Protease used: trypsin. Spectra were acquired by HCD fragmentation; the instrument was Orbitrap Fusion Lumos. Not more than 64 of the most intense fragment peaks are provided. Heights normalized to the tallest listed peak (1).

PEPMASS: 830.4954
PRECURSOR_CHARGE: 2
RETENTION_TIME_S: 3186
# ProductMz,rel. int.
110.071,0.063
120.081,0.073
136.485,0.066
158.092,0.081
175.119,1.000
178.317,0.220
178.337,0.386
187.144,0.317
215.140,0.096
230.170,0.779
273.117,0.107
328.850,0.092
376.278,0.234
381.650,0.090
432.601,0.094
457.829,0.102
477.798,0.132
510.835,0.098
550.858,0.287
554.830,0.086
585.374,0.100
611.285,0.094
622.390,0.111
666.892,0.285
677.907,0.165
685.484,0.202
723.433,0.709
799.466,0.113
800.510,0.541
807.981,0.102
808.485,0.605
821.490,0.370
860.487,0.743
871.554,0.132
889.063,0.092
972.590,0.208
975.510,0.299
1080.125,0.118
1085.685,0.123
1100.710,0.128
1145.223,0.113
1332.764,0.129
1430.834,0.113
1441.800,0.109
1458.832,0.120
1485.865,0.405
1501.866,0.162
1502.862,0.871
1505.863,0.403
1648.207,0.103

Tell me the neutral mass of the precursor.
The value is 1658.976 Da, the product of (m/z − 1.00728) and 2.

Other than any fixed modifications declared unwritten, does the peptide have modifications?
Yes, as follows: a TMT 6/10/11-plex tag on K4.

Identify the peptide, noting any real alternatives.
TILK[TMT6plex]DATLTALDR
Confidence: very strong, 99%
Other candidates: nothing close

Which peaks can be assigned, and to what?
y1: 175.119
y8: 860.487
y9: 975.510
y10: 1332.764
y10^2: 666.892
y11^2: 723.433
b2: 215.140
b4: 685.484
b5: 800.510
b6: 871.554
b7: 972.590
b8: 1085.685
b12: 1485.865
y1-17: 158.092
y2-17: 273.117
b7-18^2: 477.798
a2: 187.144
precursor-18^2: 821.490
whole tag: 230.170

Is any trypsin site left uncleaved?
1 (after K4).

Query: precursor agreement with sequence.
The m/z should be 830.4958 in theory, so the error is -0.4 ppm.